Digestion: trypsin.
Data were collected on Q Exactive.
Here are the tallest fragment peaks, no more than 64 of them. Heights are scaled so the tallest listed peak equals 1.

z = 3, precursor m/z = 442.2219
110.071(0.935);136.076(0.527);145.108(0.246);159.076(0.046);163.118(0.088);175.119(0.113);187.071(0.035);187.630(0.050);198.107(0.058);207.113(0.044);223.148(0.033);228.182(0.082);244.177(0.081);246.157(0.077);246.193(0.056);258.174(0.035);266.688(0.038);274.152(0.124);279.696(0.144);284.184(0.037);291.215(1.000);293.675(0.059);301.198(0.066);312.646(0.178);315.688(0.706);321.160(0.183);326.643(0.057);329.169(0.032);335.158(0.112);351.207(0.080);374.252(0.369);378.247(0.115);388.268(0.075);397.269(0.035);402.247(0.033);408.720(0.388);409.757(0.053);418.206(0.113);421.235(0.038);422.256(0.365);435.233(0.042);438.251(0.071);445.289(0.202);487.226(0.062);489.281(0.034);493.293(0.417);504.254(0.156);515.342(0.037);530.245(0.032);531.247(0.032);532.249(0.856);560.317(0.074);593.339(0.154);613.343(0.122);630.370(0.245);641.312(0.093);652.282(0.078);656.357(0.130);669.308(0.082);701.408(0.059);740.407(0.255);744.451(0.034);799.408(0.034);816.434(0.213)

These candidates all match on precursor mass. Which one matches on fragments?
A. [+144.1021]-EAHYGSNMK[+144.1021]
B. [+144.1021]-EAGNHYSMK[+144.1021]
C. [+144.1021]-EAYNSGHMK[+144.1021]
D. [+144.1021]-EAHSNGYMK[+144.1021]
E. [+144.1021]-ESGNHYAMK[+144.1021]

E. Matched b and y ions per candidate: 3 for A, 3 for B, 3 for C, 3 for D and 9 for E.

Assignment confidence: high, 99%
Fragment ions: H immonium 110.071 | Y immonium 136.076 | whole tag 145.108 | a1 246.157 | b1 274.152 | y1 291.215 | b5-NH3^2 326.643 | b5^2 335.158 | b3 418.206 | y2 422.256 | y3 493.293 | a4 504.254 | b4 532.249 | a5 641.312 | b5-NH3 652.282 | y4 656.357 | b5 669.308